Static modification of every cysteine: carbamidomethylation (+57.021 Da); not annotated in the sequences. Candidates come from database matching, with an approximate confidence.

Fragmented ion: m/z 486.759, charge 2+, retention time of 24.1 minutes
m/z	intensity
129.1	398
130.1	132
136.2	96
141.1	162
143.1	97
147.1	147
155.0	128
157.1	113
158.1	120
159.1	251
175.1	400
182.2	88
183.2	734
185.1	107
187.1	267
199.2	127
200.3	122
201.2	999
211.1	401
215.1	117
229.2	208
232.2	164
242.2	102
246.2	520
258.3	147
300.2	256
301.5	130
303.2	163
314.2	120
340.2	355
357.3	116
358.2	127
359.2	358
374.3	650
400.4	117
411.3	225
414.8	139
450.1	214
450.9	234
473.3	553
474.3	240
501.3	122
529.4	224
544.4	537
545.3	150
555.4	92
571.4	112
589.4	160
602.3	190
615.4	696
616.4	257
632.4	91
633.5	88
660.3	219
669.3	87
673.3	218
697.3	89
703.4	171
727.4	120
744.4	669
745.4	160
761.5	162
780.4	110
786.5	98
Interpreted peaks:
175.1: y1+ +R
232.2: y2+ +G
303.2: y3+ +A
374.3: y4+ +A
473.3: y5+ +V
544.4: y6+ +A
615.4: y7+ +A
744.4: y8+ +E
229.2: b2+ +EV
358.2: b3+ +E
727.4: y8-NH3+
211.1: b2-H2O+
340.2: b3-H2O+
411.3: b4-H2O+
201.2: a2+
474.3: y5+ isotope
545.3: y6+ isotope
616.4: y7+ isotope
745.4: y8+ isotope
ID: EVEAAVAAGR (0.99)
Molecular formula: C40H69N13O15
Matched intensity: 47%
Neutral mass: 971.503 Da

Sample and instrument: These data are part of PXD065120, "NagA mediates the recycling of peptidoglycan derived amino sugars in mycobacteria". Material from Mycolicibacterium smegmatis was analysed. Whole-cell proteomics of Mycobacterium smegmatis wild type and a nagA deletion mutant grown in 7H9 medium to mid-exponential phase. The study asks how loss of the GlcNAc-6-P deacetylase NagA changes cell wall related protein abundance. Sample conditions: material: whole cells; medium: Middlebrook 7H9; time: mid-exponential phase (OD600 0.8); genotype: wild type. Proteins were cut into peptides with trypsin. Source instrument: Orbitrap Fusion. Low-resolution MS/MS; allow 0.5 m/z on fragment masses.